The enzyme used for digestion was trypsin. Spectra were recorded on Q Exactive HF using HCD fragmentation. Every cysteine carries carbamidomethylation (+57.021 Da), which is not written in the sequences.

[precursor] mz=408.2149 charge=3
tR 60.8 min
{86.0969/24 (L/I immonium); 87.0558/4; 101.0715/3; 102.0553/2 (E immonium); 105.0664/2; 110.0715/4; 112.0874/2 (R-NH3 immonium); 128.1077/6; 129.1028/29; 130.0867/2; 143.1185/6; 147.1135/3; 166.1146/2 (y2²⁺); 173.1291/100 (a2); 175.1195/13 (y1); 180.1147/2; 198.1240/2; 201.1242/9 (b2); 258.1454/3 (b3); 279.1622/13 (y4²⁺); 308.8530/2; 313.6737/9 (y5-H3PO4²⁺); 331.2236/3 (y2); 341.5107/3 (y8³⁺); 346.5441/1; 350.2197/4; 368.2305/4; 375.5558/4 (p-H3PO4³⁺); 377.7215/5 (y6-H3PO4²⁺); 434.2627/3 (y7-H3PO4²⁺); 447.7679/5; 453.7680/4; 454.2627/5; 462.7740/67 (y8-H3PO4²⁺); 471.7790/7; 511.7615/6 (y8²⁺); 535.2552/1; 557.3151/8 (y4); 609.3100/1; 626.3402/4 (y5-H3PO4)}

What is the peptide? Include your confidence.
1. SIGLKS[Phospho]PERR (firm, 99%)